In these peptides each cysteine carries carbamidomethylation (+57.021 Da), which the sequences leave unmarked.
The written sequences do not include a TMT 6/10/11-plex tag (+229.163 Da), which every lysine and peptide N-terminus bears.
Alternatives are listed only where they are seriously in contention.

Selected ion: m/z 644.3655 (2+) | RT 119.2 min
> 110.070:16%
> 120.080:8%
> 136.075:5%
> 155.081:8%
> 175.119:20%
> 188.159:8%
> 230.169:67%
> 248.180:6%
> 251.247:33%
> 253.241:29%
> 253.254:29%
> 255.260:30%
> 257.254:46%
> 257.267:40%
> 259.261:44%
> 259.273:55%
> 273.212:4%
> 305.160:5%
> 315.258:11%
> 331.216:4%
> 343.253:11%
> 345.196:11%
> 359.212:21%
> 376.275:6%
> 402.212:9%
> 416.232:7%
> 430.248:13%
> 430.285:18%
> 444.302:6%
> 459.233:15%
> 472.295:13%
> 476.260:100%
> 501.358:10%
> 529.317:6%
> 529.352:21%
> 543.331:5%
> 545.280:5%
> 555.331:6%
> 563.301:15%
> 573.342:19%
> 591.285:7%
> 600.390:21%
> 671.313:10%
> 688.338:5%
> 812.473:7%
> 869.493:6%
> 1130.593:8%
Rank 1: LSVAPN(deam)GPFR - secure, 99%
Modifications: deamidation on N6
Elemental formula: C56[13C]4H95N14[15N]O16
Matched intensity: 41%
Bond coverage: 8 of 9
Protein: Uncharacterized protein (MGAL_10B092203B, A0A8B6FEC8)
Residues: 103-112
Precursor neutral mass: 1286.716 Da
Residues the ladder does not order: P8-F9
Identified fragments: 120.080 immonium F, 175.119 y1, 230.169 cleaved tag, 305.160 y2-NH3, 315.258 a1, 343.253 b1, 402.212 y3-NH3, 430.285 b2, 459.233 y4-NH3, 476.260 y4, 501.358 a3, 529.352 b3, 591.285 y5, 600.390 b4, 671.313 y6-NH3, 688.338 y6, 812.473 b6, 869.493 b7

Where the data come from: The sample derives from Mytilus galloprovincialis. Sample conditions: material: oocytes; multiplexed conditions: seawater control, DMSO 1.5 M, ethylene glycol 1.5 M, each cryoprotectant with flash freezing or monitored slow freezing; fraction: 5. Cleavage enzyme: trypsin. The spectra were recorded on LTQ Orbitrap Elite.